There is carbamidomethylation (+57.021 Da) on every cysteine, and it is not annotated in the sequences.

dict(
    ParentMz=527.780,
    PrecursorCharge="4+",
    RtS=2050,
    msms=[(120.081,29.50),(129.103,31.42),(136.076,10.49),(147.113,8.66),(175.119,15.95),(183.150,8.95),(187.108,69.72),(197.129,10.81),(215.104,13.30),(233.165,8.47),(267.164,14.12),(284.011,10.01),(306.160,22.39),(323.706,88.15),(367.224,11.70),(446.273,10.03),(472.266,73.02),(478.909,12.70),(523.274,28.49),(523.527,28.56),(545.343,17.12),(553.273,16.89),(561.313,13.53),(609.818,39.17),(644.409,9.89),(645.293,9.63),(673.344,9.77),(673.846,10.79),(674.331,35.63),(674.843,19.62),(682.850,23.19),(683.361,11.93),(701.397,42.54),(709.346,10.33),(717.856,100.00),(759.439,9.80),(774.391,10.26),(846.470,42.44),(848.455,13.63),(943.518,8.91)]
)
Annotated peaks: y11++ (717.856), y9++ (609.818), y10++ (674.331), immonium F (120.081), prec-NH3++++ (523.527), prec-H2O++++ (523.274), y2 (306.160), y8++ (553.273), y1 (175.119), b4 (561.313), y11+++ (478.909), y11-NH3++ (709.346), y12++ (774.391)
Best candidate: RKEFLSELQRKEEEMR
Probability correct: 90%
Lower-ranked matches: none
Modifications: none | Elemental formula: C89H150N28O29S | Explained intensity: 38% | Protein: Septin-8 (SEPTIN8, Q92599) | Position in protein: 330-345

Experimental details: The sample derives from Homo sapiens. Protease used: trypsin. Tandem mass spectra were obtained by HCD.